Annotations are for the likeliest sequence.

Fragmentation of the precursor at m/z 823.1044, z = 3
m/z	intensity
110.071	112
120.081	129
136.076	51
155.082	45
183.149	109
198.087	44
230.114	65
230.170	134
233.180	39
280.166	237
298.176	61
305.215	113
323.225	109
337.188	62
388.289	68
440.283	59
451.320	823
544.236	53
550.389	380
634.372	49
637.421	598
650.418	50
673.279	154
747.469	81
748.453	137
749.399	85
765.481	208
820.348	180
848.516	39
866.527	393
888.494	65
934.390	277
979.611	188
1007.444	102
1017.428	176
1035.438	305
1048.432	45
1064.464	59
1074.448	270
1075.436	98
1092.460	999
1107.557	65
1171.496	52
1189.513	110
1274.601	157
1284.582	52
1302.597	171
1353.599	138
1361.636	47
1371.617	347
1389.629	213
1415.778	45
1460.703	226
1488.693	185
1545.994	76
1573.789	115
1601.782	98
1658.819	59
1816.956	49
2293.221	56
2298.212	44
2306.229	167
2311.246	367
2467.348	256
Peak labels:
m/z 451.320: y1
m/z 550.389: y2
m/z 637.421: y3
m/z 765.481: y4
m/z 866.527: y5
m/z 979.611: y6
m/z 544.236: b4
m/z 673.279: b5
m/z 820.348: b6
m/z 934.390: b7
m/z 1035.438: b8
m/z 1092.460: b9
m/z 1189.513: b10
m/z 1302.597: b11
m/z 1389.629: b12
m/z 1488.693: b13
m/z 1601.782: b14
m/z 747.469: y4-H2O
m/z 748.453: y4-NH3
m/z 848.516: y5-H2O
m/z 1017.428: b8-H2O
m/z 1074.448: b9-H2O
m/z 1075.436: b9-NH3
m/z 1171.496: b10-H2O
m/z 1284.582: b11-H2O
m/z 1371.617: b12-H2O
m/z 1007.444: a8
m/z 1064.464: a9
m/z 1274.601: a11
m/z 1361.636: a12
m/z 1460.703: a13
m/z 1573.789: a14
m/z 155.082: internal GP
m/z 230.114: internal TQ
m/z 280.166: internal PLS-H2O
m/z 298.176: internal PLS
m/z 120.081: imm. F
m/z 305.215: whole tag
Suggested sequence: REEEEFNTGPLSVLTQSVK[TMTpro], 99%
Mods: a TMTpro tag on K19
Monoisotopic mass: 2466.2927 Da
Source protein: snRNP core protein D2 (Snrpd2, A0ABK0LAP5)
Position in protein: 19-37
Precursor neutral mass: 2466.291 Da

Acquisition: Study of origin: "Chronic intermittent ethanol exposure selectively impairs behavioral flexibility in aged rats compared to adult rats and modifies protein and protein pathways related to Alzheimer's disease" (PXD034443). In terms of species, the sample is from Rattus norvegicus. Experimental condition: material: hippocampus; time: young adult (8 weeks old at start); tmt mix: ethanol gavage and water gavage rats; fraction: 23. Peptides were produced with trypsin as the protease. Instrument used: Q Exactive HF.